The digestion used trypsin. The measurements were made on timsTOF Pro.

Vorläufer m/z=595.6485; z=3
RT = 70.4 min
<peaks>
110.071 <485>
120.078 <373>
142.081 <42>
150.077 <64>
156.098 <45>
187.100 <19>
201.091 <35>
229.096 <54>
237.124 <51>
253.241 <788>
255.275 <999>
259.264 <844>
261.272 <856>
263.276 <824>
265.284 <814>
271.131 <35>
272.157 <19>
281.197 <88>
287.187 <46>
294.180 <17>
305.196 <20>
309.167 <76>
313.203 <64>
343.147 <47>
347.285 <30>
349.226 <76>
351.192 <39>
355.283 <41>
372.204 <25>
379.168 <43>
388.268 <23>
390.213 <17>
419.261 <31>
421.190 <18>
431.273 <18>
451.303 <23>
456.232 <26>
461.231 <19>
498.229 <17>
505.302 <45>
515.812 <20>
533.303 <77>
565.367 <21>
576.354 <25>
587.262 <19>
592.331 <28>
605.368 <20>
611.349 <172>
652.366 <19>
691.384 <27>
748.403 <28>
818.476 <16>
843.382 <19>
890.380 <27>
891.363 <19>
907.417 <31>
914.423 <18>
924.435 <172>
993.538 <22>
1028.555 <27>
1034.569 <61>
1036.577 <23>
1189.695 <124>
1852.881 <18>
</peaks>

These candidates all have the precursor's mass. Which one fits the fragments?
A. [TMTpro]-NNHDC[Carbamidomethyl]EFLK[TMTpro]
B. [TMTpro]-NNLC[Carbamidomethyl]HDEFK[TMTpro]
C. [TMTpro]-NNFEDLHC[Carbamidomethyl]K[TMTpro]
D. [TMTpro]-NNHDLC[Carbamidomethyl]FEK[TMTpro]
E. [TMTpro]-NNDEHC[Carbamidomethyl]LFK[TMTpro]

Result: C, [TMTpro]-NNFEDLHC[Carbamidomethyl]K[TMTpro].

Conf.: 95%
Fragment annotation: 110.07 (imm(H)), 120.08 (imm(F)), 419.26 (b_1), 456.23 (y_8+++), 505.30 (a_2), 533.30 (b_2), 611.35 (y_2), 652.37 (a_3), 748.40 (y_3), 907.42 (b_5-NH3), 924.44 (b_5)